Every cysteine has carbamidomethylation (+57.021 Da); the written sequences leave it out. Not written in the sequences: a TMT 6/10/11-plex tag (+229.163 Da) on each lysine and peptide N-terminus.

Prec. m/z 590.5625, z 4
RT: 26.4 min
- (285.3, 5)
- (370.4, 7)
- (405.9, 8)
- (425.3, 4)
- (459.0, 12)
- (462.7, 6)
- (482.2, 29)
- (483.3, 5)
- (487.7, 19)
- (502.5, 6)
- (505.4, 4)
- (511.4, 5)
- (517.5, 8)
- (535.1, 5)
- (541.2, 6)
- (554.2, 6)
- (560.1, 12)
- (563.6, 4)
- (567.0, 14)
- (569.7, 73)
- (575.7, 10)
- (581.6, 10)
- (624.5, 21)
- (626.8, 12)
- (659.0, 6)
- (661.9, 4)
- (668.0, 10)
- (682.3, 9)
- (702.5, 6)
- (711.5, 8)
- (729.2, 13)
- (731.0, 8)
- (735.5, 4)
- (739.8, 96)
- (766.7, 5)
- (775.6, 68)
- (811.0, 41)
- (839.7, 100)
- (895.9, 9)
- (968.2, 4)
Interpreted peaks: 425.3: y3 +LHR, 569.7: y5 +SG, 285.3: y5++, 682.3: y6 +L, 370.4: y7++ +G, 405.9: y8++ +A, 459.0: b4++, 502.5: b5++ +S, 567.0: b6++ +E, 624.5: b7++ +D, 711.5: b9++ +SS, 775.6: b11++ +GA, 811.0: b12++ +A, 839.7: b13++ +G, 895.9: b14++ +L, 968.2: b16++ +SG, 729.2: b18+++ +LH, 702.5: b9-H2O++, 731.0: b10-H2O++, 766.7: b11-H2O++, 482.2: y4 or y15+++, 668.0: b8++ or y18+++, 739.8: y7 or b10++
Candidates:
  EAEKSEDSSGAAGLSGLHR (confidence 0.99)
Modified residues: only the fixed ones
Share of listed intensity explained: 82%
Source protein: Protein polybromo-1 (PBRM1, Q86U86)
Protein positions: 927-945
Neutral mass: 2358.221 Da

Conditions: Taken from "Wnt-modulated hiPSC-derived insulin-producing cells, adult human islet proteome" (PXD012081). The sample was taken from Homo sapiens. Recorded for this sample: run type: fraction series; material: hiPSC-derived pancreatic endocrine cells and adult pancreatic islets (mixed in TMT pool); extract: basic pH reversed-phase peptide fraction. The sample was digested using trypsin. Fragmentation was carried out by CID, with Orbitrap Fusion as the instrument. The fragment scans are low resolution (about ±0.5 m/z).